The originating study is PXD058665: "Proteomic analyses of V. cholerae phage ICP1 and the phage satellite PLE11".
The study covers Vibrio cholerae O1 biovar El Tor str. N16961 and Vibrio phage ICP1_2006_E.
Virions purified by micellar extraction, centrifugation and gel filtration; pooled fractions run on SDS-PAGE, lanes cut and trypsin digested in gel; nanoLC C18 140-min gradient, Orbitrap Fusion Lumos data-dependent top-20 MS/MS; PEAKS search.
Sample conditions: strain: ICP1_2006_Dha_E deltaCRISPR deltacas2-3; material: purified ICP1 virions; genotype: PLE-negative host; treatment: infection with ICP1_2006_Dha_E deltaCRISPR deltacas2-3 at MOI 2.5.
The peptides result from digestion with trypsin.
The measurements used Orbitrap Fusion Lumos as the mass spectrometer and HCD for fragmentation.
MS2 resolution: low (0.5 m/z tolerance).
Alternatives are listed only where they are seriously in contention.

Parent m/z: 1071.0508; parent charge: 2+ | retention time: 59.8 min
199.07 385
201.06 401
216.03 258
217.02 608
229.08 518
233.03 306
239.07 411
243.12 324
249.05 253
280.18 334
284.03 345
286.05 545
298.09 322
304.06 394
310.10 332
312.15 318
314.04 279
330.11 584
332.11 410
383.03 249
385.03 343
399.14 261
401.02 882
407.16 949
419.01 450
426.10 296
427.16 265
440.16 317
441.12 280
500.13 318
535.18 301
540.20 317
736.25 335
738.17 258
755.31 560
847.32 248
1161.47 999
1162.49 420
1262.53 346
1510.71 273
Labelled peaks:
m/z 310.10: y2 +YK
m/z 407.16: y3 +P
m/z 535.18: y4 +K
m/z 736.25: y6 +NS
m/z 1161.47: y10
m/z 1262.53: y11 +T
m/z 1510.71: y13 +TF
m/z 229.08: b2 +ID
m/z 330.11: b3 +T
m/z 847.32: y7-NH3
m/z 312.15: b3-H2O
m/z 201.06: a2
m/z 1162.49: y10+i
Ranking:
#1 IDTDSVTFTPTVQNSKPYK: 99%
Theoretical neutral mass: 2140.0688 Da
Precursor mass error: +8.5 ppm
Intensity explained: 38%
Bond coverage: 9 of 18
From protein: Conserved structural protein (ORF84, F1D1A6)
Position in protein: 82-100
Observed mass: 2140.087 Da